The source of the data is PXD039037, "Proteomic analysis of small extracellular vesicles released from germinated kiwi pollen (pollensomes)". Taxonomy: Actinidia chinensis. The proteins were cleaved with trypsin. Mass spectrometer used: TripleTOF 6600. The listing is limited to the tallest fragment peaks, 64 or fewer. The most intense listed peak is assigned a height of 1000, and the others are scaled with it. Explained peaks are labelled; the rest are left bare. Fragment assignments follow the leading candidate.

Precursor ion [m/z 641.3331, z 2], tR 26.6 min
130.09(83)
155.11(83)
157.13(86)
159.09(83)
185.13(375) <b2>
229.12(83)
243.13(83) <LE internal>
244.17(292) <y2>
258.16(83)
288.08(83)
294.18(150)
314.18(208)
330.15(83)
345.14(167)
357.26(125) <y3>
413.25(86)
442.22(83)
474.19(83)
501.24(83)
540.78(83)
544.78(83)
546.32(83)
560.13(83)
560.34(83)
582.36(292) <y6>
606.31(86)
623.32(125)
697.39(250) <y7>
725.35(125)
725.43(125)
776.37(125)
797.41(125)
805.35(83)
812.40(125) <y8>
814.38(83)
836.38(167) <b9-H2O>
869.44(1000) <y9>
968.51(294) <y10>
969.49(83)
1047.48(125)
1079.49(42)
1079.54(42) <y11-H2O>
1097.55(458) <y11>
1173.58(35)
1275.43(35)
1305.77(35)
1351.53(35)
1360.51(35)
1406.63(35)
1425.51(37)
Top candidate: ALEVGDDPGALPK
Estimated confidence: probable, 90%
Other possibilities: none close
Mods: none
Molecular formula: C56H92N14O20
Precursor error: -7.5 ppm
Share of listed intensity explained: 51%
Stretches of unproven order: A1-L2, P8-A10, P12-K13